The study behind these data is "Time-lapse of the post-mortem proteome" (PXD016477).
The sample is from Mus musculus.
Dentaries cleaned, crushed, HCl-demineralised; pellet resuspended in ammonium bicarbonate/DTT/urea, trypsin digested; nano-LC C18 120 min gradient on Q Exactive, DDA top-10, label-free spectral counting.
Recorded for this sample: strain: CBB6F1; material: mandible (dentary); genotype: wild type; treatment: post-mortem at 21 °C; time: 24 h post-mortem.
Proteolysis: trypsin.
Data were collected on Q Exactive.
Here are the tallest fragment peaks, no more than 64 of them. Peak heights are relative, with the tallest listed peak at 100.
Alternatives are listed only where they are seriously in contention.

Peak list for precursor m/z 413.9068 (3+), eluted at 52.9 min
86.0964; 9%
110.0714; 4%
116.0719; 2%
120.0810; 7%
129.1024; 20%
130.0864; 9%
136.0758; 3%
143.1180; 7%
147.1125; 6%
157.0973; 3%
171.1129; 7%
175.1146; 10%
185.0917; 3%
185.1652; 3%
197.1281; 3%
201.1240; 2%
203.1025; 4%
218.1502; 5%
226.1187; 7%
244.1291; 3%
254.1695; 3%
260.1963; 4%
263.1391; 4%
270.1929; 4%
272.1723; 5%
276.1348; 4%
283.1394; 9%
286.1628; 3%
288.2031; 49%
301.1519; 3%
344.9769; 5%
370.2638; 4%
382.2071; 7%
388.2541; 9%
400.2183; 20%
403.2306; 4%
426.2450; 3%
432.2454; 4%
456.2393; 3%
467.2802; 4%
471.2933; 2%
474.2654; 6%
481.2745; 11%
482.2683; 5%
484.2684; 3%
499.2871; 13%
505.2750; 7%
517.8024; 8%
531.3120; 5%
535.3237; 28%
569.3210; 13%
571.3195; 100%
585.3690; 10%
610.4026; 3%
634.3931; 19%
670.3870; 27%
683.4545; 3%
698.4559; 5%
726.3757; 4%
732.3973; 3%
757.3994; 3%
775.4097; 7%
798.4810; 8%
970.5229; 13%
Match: VAVGDKVPADIR
Confidence: leaning
Alternative assignments: VAVGDKVPADLR (doubtful)
The I/L forms fit the peaks equally well.
Measured neutral mass: 1238.699 Da
Ion assignments (best match): y2 +IR = 288.2031, y3 +D = 403.2306, y4 +A = 474.2654, y5 +P = 571.3195, y5++ = 286.1628, y6 +V = 670.3870, y7 +K = 798.4810, y9 +GD = 970.5229, b2 +VA = 171.1129, y2-H2O = 270.1929, a2 = 143.1180, internal VG-CO = 129.1024, internal VG = 157.0973, internal VP = 197.1281, internal DK = 244.1291, internal GDK = 301.1519, internal VGDK = 400.2183, Imm-L/I = 86.0964